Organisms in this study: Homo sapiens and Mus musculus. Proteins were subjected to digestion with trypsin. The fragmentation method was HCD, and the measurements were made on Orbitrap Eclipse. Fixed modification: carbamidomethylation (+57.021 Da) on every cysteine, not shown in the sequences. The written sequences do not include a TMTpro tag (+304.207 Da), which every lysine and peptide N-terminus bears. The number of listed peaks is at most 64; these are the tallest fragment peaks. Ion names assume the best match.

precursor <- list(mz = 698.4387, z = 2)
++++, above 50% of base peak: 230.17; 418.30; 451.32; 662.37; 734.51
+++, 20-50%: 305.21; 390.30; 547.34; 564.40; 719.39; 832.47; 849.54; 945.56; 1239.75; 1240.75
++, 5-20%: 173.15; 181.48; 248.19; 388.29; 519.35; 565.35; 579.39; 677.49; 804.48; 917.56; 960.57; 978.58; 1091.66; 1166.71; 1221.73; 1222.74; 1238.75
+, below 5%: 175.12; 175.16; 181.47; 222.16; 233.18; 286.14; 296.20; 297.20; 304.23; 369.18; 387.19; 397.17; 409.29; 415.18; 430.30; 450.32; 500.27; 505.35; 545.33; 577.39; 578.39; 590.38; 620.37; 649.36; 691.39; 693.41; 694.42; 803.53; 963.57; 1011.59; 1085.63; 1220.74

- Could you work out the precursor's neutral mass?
  1394.863 Da; that is (m/z − 1.00728) times 2.

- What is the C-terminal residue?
  Residue: lysine (K).

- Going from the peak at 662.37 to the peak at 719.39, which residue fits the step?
  The interval measures 57.02 and matches glycine (G), residue mass 57.02.

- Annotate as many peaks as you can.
  y1 +K = 451.32; y2 +I = 564.40; y3 +L = 677.49; y4 +G = 734.51; y5 +D = 849.54; y6 +E = 978.58; b1 +L = 418.30; b2 +E = 547.34; b3 +D = 662.37; b4 +G = 719.39; b5 +L = 832.47; b6 +I = 945.56; y6-18 = 960.57; a1 = 390.30; a2 = 519.35; a4 = 691.39; a5 = 804.48; a6 = 917.56; internal-DGL = 286.14; internal-EDGL = 415.18; intact tag = 305.21

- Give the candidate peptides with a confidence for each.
  LEDGLIK
How sure: 99%

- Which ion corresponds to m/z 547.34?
  It is b2 at m/z 547.34: the first 2 residues (LE), charge 1+.

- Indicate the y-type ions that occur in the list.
  y1, y2, y3, y4, y5 and y6.

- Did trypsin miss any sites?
  None.